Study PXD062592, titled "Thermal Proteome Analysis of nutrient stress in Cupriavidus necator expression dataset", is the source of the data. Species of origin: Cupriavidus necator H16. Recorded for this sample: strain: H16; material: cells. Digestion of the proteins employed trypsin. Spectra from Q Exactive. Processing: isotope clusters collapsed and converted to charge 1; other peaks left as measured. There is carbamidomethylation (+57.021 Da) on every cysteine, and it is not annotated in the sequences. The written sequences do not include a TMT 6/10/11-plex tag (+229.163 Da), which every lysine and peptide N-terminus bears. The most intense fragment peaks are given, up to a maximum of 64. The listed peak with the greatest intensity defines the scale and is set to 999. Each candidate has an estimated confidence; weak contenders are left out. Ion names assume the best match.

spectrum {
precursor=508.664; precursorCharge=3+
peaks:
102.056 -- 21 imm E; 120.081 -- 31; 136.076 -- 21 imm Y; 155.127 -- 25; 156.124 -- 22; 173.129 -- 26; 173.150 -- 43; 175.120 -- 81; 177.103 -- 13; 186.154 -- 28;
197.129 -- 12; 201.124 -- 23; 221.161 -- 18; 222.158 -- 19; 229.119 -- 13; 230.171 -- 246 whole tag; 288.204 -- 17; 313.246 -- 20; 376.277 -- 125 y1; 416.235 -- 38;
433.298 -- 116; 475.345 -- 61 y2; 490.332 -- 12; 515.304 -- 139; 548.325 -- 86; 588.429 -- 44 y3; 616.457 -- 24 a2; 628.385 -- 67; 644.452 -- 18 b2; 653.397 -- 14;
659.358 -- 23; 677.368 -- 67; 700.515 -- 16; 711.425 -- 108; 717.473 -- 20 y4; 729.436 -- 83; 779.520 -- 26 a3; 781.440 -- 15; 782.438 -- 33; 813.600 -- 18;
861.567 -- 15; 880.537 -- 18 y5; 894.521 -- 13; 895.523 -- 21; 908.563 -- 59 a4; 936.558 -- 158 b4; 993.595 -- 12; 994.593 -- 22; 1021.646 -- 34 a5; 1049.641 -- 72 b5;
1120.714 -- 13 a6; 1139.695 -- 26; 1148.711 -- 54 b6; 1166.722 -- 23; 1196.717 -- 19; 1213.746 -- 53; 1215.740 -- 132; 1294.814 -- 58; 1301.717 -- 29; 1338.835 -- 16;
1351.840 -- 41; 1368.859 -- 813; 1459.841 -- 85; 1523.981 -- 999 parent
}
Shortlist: {"GKYEIVK": "very likely, 85%", "anything else": "long shot, 15%"}
Modified residues: only the fixed ones
Elemental formula: C63[13C]12H125N12[15N]3O17
Theoretical neutral mass: 1522.9691 Da
Matched intensity: 44%
Source protein: Malate dehydrogenase (mdh, Q0K8F5)
Residues: 290-296
Species: Cupriavidus necator
Observed mass: 1522.970 Da